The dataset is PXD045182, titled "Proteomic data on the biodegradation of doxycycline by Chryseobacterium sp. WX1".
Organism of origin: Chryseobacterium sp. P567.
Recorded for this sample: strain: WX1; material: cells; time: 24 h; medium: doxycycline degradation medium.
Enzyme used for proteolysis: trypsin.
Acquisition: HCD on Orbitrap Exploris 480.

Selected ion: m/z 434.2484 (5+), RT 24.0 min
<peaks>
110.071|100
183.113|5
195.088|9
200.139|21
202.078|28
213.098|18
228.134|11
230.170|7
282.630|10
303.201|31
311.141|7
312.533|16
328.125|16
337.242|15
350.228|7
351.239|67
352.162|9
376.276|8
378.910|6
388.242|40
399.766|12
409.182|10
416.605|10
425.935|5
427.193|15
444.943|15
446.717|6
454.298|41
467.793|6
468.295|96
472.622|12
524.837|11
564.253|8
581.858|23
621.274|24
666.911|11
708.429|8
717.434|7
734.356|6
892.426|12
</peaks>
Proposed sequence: (tmt)-NK(tmt)PHLNIGTIGHVDHG
Probability: 99%
Next best: none found
Molecular formula: C90[13C]8H157N27[15N]2O26; Monoisotopic mass: 2166.2064 Da; Precursor error: -0.3 ppm; Matched intensity: 79%; Bond coverage: 13 of 15; Termini: one end was not made by the enzyme; Stretches of unproven order: N1-K2, H15-G16
Peaks accounted for: {"immonium H": 110.071, "b4++": 468.295, "b2++": 351.239, "b6+++": 388.242, "y6": 621.274, "b6++": 581.858, "LN-CO internal": 200.139, "y2": 213.098, "b4+++": 312.533, "y3": 328.125, "y4": 427.193, "b8+++": 444.943, "y9": 892.426, "b3++": 399.766, "LN internal": 228.134, "b5++": 524.837, "b8++": 666.911, "y5++": 282.630, "y4-H2O": 409.182, "y2-H2O": 195.088, "HVD internal": 352.162, "b9-H2O++": 708.429, "y5": 564.253, "cleaved tag": 230.170, "b5+++": 350.228, "y6++": 311.141, "b9++": 717.434, "y9++": 446.717, "y7": 734.356, "b7+++": 425.935}